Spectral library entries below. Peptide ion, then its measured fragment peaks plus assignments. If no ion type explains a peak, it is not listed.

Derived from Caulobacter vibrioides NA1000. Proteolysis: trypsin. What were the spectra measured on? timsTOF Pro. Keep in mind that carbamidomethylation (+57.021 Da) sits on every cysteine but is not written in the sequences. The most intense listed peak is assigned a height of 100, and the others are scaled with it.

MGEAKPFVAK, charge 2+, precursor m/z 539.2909
• 245.127 13.3 internal PF
• 318.118 3.7 b3
• 344.196 15.4 internal PFV
• 345.219 5.3 y6^2+
• 380.740 2.0 y7^2+
• 389.148 19.3 b4
• 415.236 19.2 internal PFVA
• 464.284 7.3 y4
• 472.290 3.2 internal KPFV
• 517.245 6.4 b5
• 530.284 2.1 precursor-H2O^2+
• 561.338 100.0 y5
• 689.431 16.5 y6
• 744.353 3.7 b7-NH3
• 760.470 25.2 y7
• 860.440 5.8 b8
• 871.501 9.6 y8-H2O
• 889.517 19.1 y8
• 928.527 3.9 y9-H2O
• 931.469 2.5 b9
• 932.473 2.6 b9 M+1
• 946.534 33.7 y9
How sure: secure

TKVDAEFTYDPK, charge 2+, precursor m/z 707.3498
• 226.154 3.7 y2-H2O
• 230.150 7.0 b2
• 244.164 23.3 y2
• 311.211 2.3 b3-H2O
• 316.112 1.1 internal DAE
• 329.218 6.4 b3
• 341.180 1.7 y3-H2O
• 342.163 2.6 y3-NH3
• 359.190 1.4 y3
• 380.144 1.6 internal TYD
• 414.236 1.4 internal KVDA
• 415.184 1.2 internal VDAE
• 444.243 5.5 b4
• 515.279 2.1 b5
• 522.256 4.3 y4
• 527.214 2.1 internal FTYD
• 623.304 5.9 y5
• 626.313 1.2 b6-H2O
• 644.326 4.1 b6
• 698.343 5.0 precursor-H2O^2+
• 770.373 7.9 y6
• 791.391 3.8 b7
• 892.442 1.2 b8
• 899.414 7.7 y7
• 970.455 8.5 y8
• 1037.504 1.8 b9-H2O
• 1055.504 2.3 b9
• 1085.479 9.9 y9
• 1170.529 23.6 b10
• 1184.557 29.3 y10
• 1312.646 7.9 y11
• 1413.692 100.0 precursor
How sure: secure